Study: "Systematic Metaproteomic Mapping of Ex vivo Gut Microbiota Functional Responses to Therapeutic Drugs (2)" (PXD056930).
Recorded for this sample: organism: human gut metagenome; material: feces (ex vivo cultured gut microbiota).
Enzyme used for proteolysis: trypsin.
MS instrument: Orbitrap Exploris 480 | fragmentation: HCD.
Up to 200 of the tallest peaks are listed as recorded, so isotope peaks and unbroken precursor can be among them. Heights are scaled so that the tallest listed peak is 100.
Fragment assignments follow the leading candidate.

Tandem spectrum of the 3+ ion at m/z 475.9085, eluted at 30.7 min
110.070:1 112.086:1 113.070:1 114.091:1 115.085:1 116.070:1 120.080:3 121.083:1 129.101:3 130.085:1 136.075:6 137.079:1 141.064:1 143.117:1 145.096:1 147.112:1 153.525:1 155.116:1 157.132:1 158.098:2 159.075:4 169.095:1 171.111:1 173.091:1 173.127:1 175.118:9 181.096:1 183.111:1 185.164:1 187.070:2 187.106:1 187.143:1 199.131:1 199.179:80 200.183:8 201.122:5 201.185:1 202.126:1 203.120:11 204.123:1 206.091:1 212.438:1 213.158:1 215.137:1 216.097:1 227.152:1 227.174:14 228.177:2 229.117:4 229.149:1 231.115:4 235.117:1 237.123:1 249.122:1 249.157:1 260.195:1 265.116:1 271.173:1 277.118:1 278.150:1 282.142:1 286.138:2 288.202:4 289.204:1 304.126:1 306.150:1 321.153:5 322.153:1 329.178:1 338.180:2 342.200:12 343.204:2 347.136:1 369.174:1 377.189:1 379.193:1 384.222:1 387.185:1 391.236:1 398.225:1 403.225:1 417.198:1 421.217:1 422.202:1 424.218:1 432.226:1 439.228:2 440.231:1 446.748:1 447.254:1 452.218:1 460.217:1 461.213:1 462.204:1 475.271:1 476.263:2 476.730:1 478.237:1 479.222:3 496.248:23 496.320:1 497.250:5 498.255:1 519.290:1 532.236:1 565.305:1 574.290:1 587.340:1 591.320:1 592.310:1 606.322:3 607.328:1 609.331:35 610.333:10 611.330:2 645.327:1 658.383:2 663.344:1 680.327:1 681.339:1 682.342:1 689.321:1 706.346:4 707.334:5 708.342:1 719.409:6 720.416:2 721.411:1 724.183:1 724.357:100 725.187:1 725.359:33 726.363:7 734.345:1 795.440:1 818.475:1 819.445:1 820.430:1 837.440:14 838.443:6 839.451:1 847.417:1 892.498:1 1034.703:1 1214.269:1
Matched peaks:
  175.12 y1
  288.20 y2
  403.23 y3
  658.38 y6
  795.44 y7
  398.23 y7 2+
  892.50 y8
  446.75 y8 2+
  187.07 b2
  271.17 y2-NH3
  159.08 a2
  110.07 imm(H)
  112.09 imm(R-NH3)
  120.08 imm(F)
  121.08 imm(F) 13C
  289.20 y2 13C
  447.25 y8 2+ 13C
Rank 1: DAEFAPHAAIDLR
Certainty: 75%
Other possibilities: something else (25%)
Neutral mass: 1424.704 Da